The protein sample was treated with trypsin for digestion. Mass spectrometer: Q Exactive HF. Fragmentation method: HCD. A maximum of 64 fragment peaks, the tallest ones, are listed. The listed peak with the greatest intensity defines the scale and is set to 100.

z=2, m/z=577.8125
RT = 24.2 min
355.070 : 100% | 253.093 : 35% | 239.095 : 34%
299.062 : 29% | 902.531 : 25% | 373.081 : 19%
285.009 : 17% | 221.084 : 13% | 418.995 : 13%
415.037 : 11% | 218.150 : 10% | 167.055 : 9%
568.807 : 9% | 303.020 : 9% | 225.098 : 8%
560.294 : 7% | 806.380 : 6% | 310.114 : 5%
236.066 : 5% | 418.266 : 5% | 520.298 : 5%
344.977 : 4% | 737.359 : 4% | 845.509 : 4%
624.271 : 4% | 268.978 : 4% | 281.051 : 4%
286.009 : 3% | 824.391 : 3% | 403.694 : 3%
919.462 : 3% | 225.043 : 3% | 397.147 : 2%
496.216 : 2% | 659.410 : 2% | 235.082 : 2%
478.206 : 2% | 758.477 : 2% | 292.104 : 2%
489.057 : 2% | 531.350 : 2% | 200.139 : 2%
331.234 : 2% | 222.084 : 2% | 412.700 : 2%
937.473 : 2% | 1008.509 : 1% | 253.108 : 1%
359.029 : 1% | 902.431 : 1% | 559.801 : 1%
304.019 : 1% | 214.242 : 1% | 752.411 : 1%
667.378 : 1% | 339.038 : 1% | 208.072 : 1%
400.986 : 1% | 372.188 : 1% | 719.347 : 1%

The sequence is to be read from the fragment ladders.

From precursor m/z 577.8125 and charge 2+, the neutral mass comes to 1153.610 Da.

y series, read from the C-terminus, beginning at water plus a proton (19.018):
y2 218.150: +199.132 = a gap that may be A + K (this step gives no order)
y3 331.234: +113.084 = L/I
y4 418.266: +87.032 = S
y5 531.350: +113.084 = L/I
y6 659.410: +128.060 = Q
y7 758.477: +99.067 = V
y8 845.509: +87.032 = S
y9 902.531: +57.022 = G
Last y ion to whole peptide (MH+): 252.09 = a gap that may be D + H (this step gives no order)

b ladder (N-terminus first), start = proton (1.007):
b2 253.093: +252.086 = a gap that may be D + H (this step gives no order)
b3 310.114: +57.021 = G
b4 397.147: +87.033 = S
b5 496.216: +99.069 = V
b6 624.271: +128.055 = Q
b7 737.359: +113.088 = L/I
b8 824.391: +87.032 = S
b9 937.473: +113.082 = L/I
b10 1008.509: +71.036 = A
From the final b ion to the whole peptide (MH+ minus water): 128.10 = K

These singly charged ions give only part of the sequence: (252.086 Da)GSVQLSLAK. Leu and Ile weigh the same, so both are written L.

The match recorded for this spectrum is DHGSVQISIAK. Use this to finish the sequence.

The gap of 252.086 is DH, calculated 252.086.
Its calculated mass is 1153.609 Da, and the precursor gives 1153.610.

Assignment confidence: very strong
Fragment matches:
218.150 → y2
331.234 → y3
418.266 → y4
531.350 → y5
659.410 → y6
758.477 → y7
845.509 → y8
902.531 → y9
520.298 → y10^2+
253.093 → b2
310.114 → b3
397.147 → b4
496.216 → b5
624.271 → b6
737.359 → b7
824.391 → b8
412.700 → b8^2+
937.473 → b9
1008.509 → b10
200.139 → y2-H2O
235.082 → b2-H2O
292.104 → b3-H2O
478.206 → b5-H2O
719.347 → b7-H2O
806.380 → b8-H2O
403.694 → b8-H2O^2+
919.462 → b9-H2O
225.098 → a2
568.807 → precursor-H2O^2+
372.188 → internal GSVQ